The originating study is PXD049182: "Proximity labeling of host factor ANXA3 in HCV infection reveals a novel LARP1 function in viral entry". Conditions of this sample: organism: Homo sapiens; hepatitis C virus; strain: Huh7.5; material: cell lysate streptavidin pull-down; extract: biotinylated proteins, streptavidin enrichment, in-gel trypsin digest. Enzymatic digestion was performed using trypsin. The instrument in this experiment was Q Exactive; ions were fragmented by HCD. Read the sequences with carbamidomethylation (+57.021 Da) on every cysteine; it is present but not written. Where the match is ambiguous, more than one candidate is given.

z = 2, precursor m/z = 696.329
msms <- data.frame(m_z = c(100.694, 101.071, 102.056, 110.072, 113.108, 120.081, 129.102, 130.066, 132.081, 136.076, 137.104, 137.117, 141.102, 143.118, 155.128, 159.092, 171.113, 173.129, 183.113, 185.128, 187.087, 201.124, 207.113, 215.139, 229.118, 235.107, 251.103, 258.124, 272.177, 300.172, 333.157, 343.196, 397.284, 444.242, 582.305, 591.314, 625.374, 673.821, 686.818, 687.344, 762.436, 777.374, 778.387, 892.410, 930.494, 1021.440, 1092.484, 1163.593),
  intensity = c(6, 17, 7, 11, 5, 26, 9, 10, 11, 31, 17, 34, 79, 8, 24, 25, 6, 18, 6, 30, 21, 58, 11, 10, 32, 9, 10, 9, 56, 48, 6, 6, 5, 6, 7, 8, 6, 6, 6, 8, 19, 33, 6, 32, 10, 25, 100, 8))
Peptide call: LWAEDGEFTSAR[Label:13C(6)15N(4)]
Est. probability: 99%
Formula: C55[13C]6H88N12[15N]4O21
Calculated monoisotopic mass: 1390.6393 Da
Bond coverage: 8 of 11
Source protein: PALM2-AKAP2 fusion protein (PALM2AKAP2, Q9Y2D5)
Position in protein: 661-672
Identified fragments: 185.128 y1 | 343.196 y3 | 444.242 y4 | 591.314 y5 | 777.374 y7 | 892.410 y8 | 1021.440 y9 | 1092.484 y10 | 300.172 b2 | 272.177 a2 | 258.124 internal WA | 102.056 imm E | 120.081 imm F | 159.092 imm W